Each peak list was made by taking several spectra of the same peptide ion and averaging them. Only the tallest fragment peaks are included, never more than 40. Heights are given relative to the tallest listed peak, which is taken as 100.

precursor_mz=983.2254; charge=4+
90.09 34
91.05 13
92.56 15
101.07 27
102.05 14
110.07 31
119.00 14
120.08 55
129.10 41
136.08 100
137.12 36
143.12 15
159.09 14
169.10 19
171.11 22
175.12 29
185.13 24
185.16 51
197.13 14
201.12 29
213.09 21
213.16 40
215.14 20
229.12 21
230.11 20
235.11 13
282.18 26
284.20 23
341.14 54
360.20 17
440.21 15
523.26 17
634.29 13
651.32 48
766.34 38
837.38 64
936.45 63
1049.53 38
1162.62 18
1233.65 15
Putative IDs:
- IVAEAACAEGETIHNMPGGATPDQVYAALLVADQYGQR | 90%
PTMs: none
Explained intensity: 73%
Bonds covered: 12 of 37
Source protein: Glycerol dehydrogenase (gldA, P0A9S5)
Organism: Escherichia coli
Order not fixed by the main ion series: I1-V2, E4-A27, G36-Q37
Ion assignments: 101.07 immonium Q, 102.05 immonium E, 110.07 immonium H, 136.08 immonium Y, 143.12 VA-CO internal, 171.11 VA internal, 175.12 y1, 185.13 AL internal, 185.16 a2, 197.13 TI-H2O internal, 213.09 PD internal, 213.16 b2, 215.14 TI internal, 230.11 GAT internal, 235.11 YA internal, 284.20 b3, 341.14 PDQ internal, 360.20 y3, 440.21 PDQV internal, 523.26 y4, 634.29 y5-NH3, 651.32 y5, 766.34 y6, 837.38 y7, 936.45 y8, 1049.53 y9, 1162.62 y10, 1233.65 y11

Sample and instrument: The analysed material came from Escherichia coli. Spectra were acquired by HCD fragmentation.